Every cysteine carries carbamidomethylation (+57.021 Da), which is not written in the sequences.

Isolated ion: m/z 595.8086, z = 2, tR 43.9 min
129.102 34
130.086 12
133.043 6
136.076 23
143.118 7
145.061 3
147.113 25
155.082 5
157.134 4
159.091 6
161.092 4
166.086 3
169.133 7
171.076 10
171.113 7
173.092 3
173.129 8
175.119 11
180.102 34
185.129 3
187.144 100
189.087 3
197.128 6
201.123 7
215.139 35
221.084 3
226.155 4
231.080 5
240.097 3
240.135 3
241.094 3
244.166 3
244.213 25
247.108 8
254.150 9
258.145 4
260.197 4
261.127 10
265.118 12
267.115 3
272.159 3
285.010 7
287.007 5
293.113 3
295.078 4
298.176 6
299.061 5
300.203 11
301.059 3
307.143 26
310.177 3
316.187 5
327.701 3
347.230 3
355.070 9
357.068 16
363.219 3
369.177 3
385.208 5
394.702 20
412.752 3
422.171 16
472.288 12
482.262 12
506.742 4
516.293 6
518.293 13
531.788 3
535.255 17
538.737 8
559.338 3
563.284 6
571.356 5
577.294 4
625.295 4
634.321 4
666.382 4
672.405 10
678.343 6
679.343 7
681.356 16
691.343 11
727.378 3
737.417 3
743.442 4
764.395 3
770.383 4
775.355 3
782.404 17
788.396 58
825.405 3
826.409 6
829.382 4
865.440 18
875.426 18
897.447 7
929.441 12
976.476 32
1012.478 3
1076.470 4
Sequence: TLTSPGVIDCK (99%)
Calculated mass: 1189.6013 Da
Error: +1.2 ppm
Matched intensity: 49%
Cleavages seen: 9 of 10
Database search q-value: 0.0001
Species: Entamoeba histolytica
Precursor neutral mass: 1189.603 Da
Order not shown by the fragments: T1-L2
Labelled peaks: {"y(1)-H2O": 129.102, "y(1)-NH3": 130.086, "imm. C(cam)": 133.043, "y(1)": 147.113, "PG internal": 155.082, "TS-CO internal": 161.092, "TS-H2O internal": 171.076, "a(2)": 187.144, "TS internal": 189.087, "b(2)-H2O": 197.128, "b(2)": 215.139, "PGV internal": 254.150, "b(3)-H2O": 298.176, "y(2)": 307.143, "b(3)": 316.187, "b(4)-H2O": 385.208, "y(7)++": 394.702, "y(3)": 422.171, "b(5)-H2O": 482.262, "y(4)": 535.255, "y(5)": 634.321, "y(6)": 691.343, "y(7)-H2O": 770.383, "y(7)": 788.396, "y(8)": 875.426, "y(9)": 976.476}
Likely also present: IM(+15.99)M(+15.99)TYGGGSIK [z=2] - y(2) 260.197, b(2) 261.127, y(3) 347.230, y(6) 518.293, y(7) 681.356, y(8) 782.404, y(9) 929.441, y(10) 1076.470

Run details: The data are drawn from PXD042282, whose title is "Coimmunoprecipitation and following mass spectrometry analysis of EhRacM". Sampled organism(s): Entamoeba histolytica HM-1:IMSS. Experimental condition: strain: HM-1:IMSS; material: trophozoites; genotype: empty vector (pEhEx-HA mock); treatment: DSP crosslinking; medium: BIS medium; extract: anti-HA co-immunoprecipitation eluate. Cleavage enzyme: trypsin. Spectrometer: Orbitrap Fusion Lumos.